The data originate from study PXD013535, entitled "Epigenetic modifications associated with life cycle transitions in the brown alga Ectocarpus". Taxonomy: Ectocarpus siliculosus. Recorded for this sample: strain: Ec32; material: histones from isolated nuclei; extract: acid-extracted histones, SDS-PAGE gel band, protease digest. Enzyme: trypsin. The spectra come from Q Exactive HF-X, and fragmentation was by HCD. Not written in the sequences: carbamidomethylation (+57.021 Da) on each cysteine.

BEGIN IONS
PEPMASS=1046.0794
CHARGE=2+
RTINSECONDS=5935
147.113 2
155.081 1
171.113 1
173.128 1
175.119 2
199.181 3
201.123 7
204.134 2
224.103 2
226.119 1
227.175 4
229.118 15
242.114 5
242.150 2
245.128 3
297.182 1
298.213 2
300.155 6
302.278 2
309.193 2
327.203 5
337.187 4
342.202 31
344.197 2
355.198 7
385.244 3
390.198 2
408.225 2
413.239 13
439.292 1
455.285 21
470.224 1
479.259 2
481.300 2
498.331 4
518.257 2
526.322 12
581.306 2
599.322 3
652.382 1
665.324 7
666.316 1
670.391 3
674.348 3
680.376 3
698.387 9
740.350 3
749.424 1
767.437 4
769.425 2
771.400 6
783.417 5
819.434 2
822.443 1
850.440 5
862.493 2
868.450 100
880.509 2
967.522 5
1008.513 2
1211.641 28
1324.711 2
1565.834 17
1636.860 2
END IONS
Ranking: {"DIILAPGSLPFVPPGVQADGK": "secure"}
Matched intensity: 78%
Bond coverage: 14 of 20
Taxon: Ectocarpus siliculosus
Residues whose order the peaks leave open: D1-I2, P6-S8, P10-F11, G15-V16, A18-D19
Matched peaks: 147.113 is y1 | 155.081 is int PG | 199.181 is int II-CO | 201.123 is a2 | 204.134 is y2 | 224.103 is int PGS-H2O | 226.119 is int APG | 227.175 is int II | 229.118 is b2 | 242.114 is int PGS | 245.128 is int PF | 298.213 is int ILA | 342.202 is b3 | 344.197 is int PFV | 355.198 is int PGSL | 390.198 is y4 | 455.285 is b4 | 479.259 is int PPGVQ | 498.331 is a5 | 518.257 is y5 | 526.322 is b5 | 599.322 is y6-H2O | 674.348 is y7 | 749.424 is b8-H2O | 767.437 is b8 | 771.400 is y8 | 783.417 is y16++ | 850.440 is y9-H2O | 862.493 is b9-H2O | 868.450 is y9 | 880.509 is b9 | 967.522 is y10 | 1211.641 is y12 | 1324.711 is y13 | 1565.834 is y16 | 1636.860 is y17